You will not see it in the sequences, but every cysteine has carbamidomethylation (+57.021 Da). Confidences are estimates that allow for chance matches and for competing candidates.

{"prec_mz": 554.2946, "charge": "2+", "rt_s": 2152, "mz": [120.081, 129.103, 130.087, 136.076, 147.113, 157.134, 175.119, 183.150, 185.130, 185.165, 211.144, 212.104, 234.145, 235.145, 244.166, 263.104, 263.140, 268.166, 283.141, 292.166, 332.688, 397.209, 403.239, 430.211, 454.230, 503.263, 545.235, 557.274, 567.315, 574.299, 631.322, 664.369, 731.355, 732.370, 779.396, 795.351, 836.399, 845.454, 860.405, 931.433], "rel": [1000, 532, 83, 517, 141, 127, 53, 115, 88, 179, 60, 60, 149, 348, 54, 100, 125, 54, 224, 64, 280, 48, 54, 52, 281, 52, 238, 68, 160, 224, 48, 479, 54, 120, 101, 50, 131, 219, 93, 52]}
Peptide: YVITWNSPK (90%)
Theoretical neutral mass: 1106.5760 Da | Mass error: -1.3 ppm | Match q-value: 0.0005 | Measured neutral mass: 1106.575 Da | Order not shown by the fragments: Y1-V2, W5-S7
Explained peaks: y1 (147.113), y2 (244.166), y5 (631.322), y6 (732.370), y7 (845.454), b2 (263.140), y1-H2O (129.103), y1-NH3 (130.087), a2 (235.145), immonium Y (136.076)

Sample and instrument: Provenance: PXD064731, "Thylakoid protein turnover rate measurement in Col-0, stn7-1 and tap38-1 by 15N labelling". The biological material was derived from Arabidopsis thaliana. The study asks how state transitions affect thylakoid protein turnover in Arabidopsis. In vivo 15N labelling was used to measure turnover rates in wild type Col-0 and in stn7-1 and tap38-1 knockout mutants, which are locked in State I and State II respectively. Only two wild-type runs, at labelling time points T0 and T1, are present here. The sample: strain: Col-0; genotype: wild type; treatment: 15N metabolic labelling. The sample was digested using trypsin. Data were collected with HCD fragmentation on Orbitrap Exploris 240.